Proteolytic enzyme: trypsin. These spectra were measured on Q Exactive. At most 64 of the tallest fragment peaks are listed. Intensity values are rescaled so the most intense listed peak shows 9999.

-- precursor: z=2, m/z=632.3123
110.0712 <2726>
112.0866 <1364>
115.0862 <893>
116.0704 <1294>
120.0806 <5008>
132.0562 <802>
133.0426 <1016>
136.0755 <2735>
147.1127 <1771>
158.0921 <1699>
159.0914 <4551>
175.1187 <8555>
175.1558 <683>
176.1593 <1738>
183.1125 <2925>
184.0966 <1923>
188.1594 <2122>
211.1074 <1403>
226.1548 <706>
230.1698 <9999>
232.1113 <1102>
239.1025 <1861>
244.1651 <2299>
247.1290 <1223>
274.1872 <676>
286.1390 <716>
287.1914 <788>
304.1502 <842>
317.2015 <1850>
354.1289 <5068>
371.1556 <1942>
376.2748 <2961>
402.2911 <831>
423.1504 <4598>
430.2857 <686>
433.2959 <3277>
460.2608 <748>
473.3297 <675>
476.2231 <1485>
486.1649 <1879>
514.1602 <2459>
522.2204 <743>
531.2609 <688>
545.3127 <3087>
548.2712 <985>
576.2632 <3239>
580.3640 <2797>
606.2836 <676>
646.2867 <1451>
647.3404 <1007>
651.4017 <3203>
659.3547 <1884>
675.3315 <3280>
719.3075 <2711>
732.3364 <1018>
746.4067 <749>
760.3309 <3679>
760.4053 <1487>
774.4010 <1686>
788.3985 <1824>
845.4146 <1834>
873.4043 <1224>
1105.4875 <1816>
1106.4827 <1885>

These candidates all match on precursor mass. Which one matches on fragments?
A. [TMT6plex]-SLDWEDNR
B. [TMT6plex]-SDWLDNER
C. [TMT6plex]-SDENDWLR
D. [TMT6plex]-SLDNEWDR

D. Matched b and y ions by option: 5 for A, 2 for B, 2 for C and 8 for D.

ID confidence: almost certain, 99%
Peak assignments: cleaved tag at 230.1698 | y1 at 175.1187 | Imm-W at 159.0914 | b3 at 545.3127 | y5 at 719.3075 | b4 at 659.3547 | b1 at 317.2015 | b5 at 788.3985 | y1-NH3 at 158.0921 | a5 at 760.4053 | y3 at 476.2231 | Imm-R-NH3 at 112.0866 | a2 at 402.2911 | b2 at 430.2857